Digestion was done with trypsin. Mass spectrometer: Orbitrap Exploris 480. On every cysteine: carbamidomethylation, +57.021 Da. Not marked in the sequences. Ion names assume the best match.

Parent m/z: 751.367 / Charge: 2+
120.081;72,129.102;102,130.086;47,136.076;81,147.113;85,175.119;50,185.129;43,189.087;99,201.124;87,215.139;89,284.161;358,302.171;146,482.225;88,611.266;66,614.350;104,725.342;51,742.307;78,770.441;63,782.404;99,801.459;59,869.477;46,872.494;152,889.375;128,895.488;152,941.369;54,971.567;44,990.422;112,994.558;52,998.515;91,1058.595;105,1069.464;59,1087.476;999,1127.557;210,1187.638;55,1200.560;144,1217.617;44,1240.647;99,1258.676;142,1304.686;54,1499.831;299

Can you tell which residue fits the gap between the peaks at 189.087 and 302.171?
gap=113.084; residue=leucine or isoleucine (L/I); residue mass=113.084

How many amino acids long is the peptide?
13 residues long.

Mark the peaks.
147.11 y1 +K; 482.23 y4 +GYD; 611.27 y5 +E; 742.31 y6 +M; 889.38 y7 +F; 990.42 y8 +T; 1087.48 y9 +P; 1200.56 y10 +L; 189.09 b2 +TS; 302.17 b3 +I; 129.10 y1-H2O; 130.09 y1-NH3; 1069.46 y9-H2O; 284.16 b3-H2O; 201.12 internal SI; 120.08 Imm-F; 136.08 Imm-Y

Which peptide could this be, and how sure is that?
TSILPTFMEGYDK (0.99)

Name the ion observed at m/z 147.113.
The ion y1 accounts for m/z 147.113: the last residue (K), charge 1+.

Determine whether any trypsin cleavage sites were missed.
No missed cleavages.

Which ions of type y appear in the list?
y1, y4, y5, y6, y7, y8, y9 and y10.

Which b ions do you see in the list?
b2 and b3.